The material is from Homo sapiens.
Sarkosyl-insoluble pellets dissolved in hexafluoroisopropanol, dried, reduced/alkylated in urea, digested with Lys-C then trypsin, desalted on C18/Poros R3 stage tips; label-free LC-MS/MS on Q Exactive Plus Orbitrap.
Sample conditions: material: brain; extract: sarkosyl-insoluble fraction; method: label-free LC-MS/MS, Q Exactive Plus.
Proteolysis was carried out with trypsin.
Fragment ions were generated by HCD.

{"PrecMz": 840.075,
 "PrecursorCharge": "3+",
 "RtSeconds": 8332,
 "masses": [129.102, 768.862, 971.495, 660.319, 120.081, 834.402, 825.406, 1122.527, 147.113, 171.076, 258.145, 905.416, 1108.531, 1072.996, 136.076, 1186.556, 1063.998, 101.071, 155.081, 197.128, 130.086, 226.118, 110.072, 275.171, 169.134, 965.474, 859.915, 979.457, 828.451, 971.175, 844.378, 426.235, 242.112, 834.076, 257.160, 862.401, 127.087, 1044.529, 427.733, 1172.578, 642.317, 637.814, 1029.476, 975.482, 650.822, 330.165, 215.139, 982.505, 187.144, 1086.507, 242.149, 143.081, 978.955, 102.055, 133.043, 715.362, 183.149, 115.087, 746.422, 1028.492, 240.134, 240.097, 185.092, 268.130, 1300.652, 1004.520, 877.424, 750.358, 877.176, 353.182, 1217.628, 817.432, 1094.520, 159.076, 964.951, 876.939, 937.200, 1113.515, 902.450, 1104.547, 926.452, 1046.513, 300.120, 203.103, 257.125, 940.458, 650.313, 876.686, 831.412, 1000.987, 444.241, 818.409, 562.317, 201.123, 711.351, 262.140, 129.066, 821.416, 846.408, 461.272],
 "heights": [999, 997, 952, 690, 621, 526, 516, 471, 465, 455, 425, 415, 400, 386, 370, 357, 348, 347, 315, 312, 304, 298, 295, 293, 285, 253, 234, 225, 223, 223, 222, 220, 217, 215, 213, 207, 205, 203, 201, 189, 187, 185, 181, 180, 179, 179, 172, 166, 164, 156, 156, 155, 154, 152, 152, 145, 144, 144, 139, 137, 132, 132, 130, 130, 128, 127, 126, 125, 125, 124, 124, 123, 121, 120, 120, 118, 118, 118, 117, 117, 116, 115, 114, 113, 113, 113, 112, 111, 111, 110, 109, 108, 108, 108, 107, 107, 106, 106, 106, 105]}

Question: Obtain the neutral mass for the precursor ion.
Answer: It comes to 2517.203 Da, via (m/z − 1.00728) × 3.

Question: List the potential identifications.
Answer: RGGQALRDAGYEFDIC(+57.02)FTSVQK
ID confidence: 99%

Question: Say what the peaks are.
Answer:
m/z 147.113: y1
m/z 275.171: y2
m/z 461.272: y4
m/z 562.317: y5
m/z 427.733: b8^2
m/z 982.505: b10
m/z 637.814: b12^2
m/z 711.351: b13^2
m/z 768.862: b14^2
m/z 825.406: b15^2
m/z 905.416: b16^2
m/z 978.955: b17^2
m/z 1029.476: b18^2
m/z 1072.996: b19^2
m/z 1122.527: b20^2
m/z 1186.556: b21^2
m/z 129.102: y1-18
m/z 130.086: y1-17
m/z 257.160: y2-18
m/z 258.145: y2-17
m/z 444.241: y4-17
m/z 1063.998: b19-18^2
m/z 1113.515: b20-18^2
m/z 834.076: prec-18^3
m/z 834.402: prec-17^3
m/z 257.125: internal GQA
m/z 101.071: imm Q
m/z 102.055: imm E
m/z 120.081: imm F
m/z 133.043: imm C(cam)
m/z 136.076: imm Y
m/z 979.457: b17^2 M+1

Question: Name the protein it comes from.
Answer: Phosphoglycerate mutase 1 (PGAM1, P18669), residues 40 to 61.

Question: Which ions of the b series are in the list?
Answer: b8, b10, b12, b13, b14, b15, b16, b17, b18, b19, b20 and b21.

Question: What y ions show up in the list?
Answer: y1, y2, y4 and y5.

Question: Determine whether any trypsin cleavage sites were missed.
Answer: Yes; the enzyme missed 2, after R1 and R7.